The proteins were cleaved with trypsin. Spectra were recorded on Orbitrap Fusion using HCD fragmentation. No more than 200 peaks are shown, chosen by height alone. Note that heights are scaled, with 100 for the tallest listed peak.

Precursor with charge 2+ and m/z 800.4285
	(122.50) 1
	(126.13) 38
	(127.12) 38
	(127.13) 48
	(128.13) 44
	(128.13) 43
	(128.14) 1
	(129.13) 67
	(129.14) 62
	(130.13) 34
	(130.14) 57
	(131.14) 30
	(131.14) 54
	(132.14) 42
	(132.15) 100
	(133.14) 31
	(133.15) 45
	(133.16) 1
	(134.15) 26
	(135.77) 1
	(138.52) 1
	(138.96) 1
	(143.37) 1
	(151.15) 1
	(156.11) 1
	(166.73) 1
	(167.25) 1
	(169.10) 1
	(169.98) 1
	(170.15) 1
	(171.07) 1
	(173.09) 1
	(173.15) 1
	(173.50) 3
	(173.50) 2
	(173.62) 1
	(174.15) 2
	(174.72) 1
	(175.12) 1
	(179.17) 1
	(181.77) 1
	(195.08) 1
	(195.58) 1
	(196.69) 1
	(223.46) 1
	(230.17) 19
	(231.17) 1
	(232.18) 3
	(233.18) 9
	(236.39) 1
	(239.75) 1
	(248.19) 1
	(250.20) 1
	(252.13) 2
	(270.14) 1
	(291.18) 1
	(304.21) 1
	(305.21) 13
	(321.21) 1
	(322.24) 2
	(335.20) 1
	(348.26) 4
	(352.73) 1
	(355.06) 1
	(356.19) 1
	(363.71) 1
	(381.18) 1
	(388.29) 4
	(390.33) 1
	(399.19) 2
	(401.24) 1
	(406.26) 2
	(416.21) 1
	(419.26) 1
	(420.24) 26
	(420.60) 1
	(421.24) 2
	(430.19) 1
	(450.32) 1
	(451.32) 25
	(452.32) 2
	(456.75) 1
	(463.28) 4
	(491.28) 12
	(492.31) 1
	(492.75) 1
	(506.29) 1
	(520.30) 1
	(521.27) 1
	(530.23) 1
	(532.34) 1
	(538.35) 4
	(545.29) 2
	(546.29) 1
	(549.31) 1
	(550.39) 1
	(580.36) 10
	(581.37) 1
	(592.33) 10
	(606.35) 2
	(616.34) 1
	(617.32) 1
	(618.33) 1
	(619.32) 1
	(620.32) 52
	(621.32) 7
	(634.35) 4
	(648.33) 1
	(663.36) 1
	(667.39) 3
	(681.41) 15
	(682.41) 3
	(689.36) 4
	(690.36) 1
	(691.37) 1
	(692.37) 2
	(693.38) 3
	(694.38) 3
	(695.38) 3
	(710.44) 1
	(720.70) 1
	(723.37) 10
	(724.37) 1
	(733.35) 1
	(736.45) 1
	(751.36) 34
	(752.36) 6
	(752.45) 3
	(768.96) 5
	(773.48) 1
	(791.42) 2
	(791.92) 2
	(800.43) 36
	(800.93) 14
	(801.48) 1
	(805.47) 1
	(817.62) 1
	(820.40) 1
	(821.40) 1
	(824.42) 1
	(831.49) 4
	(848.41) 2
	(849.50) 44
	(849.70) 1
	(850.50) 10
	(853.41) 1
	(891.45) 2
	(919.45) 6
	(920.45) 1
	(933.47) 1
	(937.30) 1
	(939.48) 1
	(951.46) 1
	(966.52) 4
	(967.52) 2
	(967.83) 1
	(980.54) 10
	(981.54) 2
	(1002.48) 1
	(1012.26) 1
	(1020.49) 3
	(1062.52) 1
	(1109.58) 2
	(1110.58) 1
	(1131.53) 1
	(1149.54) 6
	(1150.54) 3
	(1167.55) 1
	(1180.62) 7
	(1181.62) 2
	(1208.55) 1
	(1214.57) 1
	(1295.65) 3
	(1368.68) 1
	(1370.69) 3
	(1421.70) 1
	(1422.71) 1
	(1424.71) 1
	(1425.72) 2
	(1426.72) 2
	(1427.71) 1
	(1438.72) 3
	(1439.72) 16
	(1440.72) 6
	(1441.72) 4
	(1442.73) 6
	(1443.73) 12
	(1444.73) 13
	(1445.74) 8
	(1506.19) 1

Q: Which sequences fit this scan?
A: (tmtpro)-DAEMPATEK(tmtpro) (prob. 99%)

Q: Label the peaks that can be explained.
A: 451.32 y1, 580.36 y2, 681.41 y3, 752.45 y4, 849.50 y5, 980.54 y6, 1109.58 y7, 1180.62 y8, 420.24 b1, 491.28 b2, 620.32 b3, 751.36 b4, 848.41 b5, 919.45 b6, 1020.49 b7, 1149.54 b8, 831.49 y5-H2O, 733.35 b4-H2O, 1002.48 b7-H2O, 1131.53 b8-H2O, 463.28 a2, 592.33 a3, 723.37 a4, 891.45 a6, 791.42 prec-H2O^2+, 791.92 prec-NH3^2+, 800.43 prec^2+, 169.10 int(PA), 173.09 int(AT), 252.13 int(PAT-H2O), 270.14 int(PAT), 399.19 int(PATE), 305.21 tag ion, 126.13 reporter ion, 127.12 reporter ion, 127.13 reporter ion, 128.13 reporter ion, 128.13 reporter ion, 128.14 reporter ion, 129.13 reporter ion, 129.14 reporter ion, 130.13 reporter ion, 130.14 reporter ion, 131.14 reporter ion, 131.14 reporter ion, 132.14 reporter ion, 132.15 reporter ion, 133.14 reporter ion, 133.15 reporter ion, 133.16 reporter ion, 134.15 reporter ion, 421.24 b1 iso1, 452.32 y1 iso1, 581.37 y2 iso1, 621.32 b3 iso1, 682.41 y3 iso1, 724.37 a4 iso1, 752.36 b4 iso1, 800.93 prec^2+ iso1, 850.50 y5 iso1, 920.45 b6 iso1, 981.54 y6 iso1, 1110.58 y7 iso1, 1150.54 b8 iso1, 1181.62 y8 iso1

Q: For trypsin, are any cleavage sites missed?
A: No, none.